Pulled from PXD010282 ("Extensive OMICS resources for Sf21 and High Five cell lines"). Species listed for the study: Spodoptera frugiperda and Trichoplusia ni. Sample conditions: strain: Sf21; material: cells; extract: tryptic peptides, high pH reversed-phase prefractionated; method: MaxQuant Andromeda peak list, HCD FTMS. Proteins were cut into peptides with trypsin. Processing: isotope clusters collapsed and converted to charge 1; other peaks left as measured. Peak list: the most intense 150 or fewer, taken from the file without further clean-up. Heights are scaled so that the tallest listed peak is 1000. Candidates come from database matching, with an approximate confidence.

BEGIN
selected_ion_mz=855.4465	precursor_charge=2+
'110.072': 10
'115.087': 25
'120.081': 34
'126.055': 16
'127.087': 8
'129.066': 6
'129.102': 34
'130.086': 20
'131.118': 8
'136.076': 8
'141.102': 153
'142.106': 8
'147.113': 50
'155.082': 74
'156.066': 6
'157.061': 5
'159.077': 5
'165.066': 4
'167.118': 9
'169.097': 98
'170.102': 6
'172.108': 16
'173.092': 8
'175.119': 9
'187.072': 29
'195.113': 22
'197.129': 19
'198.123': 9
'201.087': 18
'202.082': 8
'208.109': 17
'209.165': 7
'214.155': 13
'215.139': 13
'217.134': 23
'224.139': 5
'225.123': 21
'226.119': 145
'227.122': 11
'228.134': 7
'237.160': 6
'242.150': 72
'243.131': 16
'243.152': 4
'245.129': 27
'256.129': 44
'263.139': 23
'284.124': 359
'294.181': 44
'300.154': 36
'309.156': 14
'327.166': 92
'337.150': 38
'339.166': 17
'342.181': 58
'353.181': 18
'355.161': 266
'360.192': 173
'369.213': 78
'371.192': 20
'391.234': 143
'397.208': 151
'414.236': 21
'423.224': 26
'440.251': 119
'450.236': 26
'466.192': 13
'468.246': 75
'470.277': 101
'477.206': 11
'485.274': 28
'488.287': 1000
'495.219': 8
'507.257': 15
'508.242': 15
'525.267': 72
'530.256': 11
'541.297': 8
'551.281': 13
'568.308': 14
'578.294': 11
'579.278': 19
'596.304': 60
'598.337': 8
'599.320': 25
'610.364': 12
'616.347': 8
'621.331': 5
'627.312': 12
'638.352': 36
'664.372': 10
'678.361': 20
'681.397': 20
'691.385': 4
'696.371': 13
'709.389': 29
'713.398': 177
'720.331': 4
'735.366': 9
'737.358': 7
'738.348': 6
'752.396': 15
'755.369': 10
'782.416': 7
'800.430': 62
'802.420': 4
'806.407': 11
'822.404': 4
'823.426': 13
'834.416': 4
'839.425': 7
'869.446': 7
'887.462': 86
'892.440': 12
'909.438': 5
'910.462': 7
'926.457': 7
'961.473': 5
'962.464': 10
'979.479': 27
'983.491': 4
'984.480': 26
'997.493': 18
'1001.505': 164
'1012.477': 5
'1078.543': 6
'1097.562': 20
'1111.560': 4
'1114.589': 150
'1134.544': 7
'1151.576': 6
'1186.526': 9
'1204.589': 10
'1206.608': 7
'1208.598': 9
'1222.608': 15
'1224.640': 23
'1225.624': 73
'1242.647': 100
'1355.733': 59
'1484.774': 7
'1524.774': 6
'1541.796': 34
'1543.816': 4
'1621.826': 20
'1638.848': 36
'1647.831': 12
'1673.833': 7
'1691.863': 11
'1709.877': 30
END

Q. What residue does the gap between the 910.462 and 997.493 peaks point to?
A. A gap of 87.031 fits serine (S), residue mass 87.032.

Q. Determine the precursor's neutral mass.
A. Mass (neutral) 1708.878 Da, computed as (m/z − 1.00728) × 2.

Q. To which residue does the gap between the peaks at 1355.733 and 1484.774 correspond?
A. With a residue mass of 129.043, glutamate (E) matches the gap of 129.041.

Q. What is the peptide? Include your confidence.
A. APGEIQLNSSPQPPFK
P(correct): 0.99

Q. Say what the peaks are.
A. y1+ at 147.113, y2+ at 294.181, y3+ at 391.234, y4+ at 488.287, y5+ at 616.347, y6+ at 713.398, y7+ at 800.430, y8+ at 887.462, y9+ at 1001.505, y10+ at 1114.589, y11+ at 1242.647, y12+ at 1355.733, y13+ at 1484.774, y14+ at 1541.796, y15+ at 1638.848, b2+ at 169.097, b3+ at 226.119, b4+ at 355.161, b5+ at 468.246, b6+ at 596.304, b7+ at 709.389, b8+ at 823.426, b9+ at 910.462, b10+ at 997.493, b12+ at 1222.608, y1-H2O+ at 129.102, y1-NH3+ at 130.086, y4-H2O+ at 470.277, y5-NH3+ at 599.320, y6-NH3+ at 696.371, y7-H2O+ at 782.416, y8-H2O+ at 869.446, y9-H2O+ at 983.491, y9-NH3+ at 984.480, y10-NH3+ at 1097.562, y11-H2O+ at 1224.640, y11-NH3+ at 1225.624, y14-NH3+ at 1524.774, y15-NH3+ at 1621.826, b3-H2O+ at 208.109, b4-H2O+ at 337.150, b5-H2O+ at 450.236, b6-H2O+ at 578.294, b6-NH3+ at 579.278, b8-NH3+ at 806.407, b10-H2O+ at 979.479, b12-H2O+ at 1204.589, a2+ at 141.102, a3+ at 198.123, a4+ at 327.166, a5+ at 440.251, a6+ at 568.308, a7+ at 681.397, p+ at 1709.877, internal PG-CO at 127.087, internal PG at 155.082, internal GE-CO at 159.077, internal PP-CO at 167.118, internal GE at 187.072, internal PP at 195.113, internal NS at 202.082, internal IQ-CO at 214.155, internal PF-CO at 217.134, internal LN at 228.134, internal IQ at 242.150, internal PF at 245.129, internal PGE at 284.124, internal GEI at 300.154, internal PPF at 342.181, internal EIQ-H2O at 353.181, internal EIQ at 371.192, internal PGEI at 397.208, internal PGEIQ at 525.267, internal PGEIQL at 638.352, F immonium at 120.081, a2+ isotope at 142.106, b2+ isotope at 170.102, b3+ isotope at 227.122, internal IQ isotope at 243.152

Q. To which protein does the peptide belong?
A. Fasciclin-3 isoform X1 (LOC118280272, A0A9R0E2R3, Spodoptera frugiperda), residues 120 to 135; the same sequence is also encoded elsewhere (other genes: 2).

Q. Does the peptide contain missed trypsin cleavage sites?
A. Zero.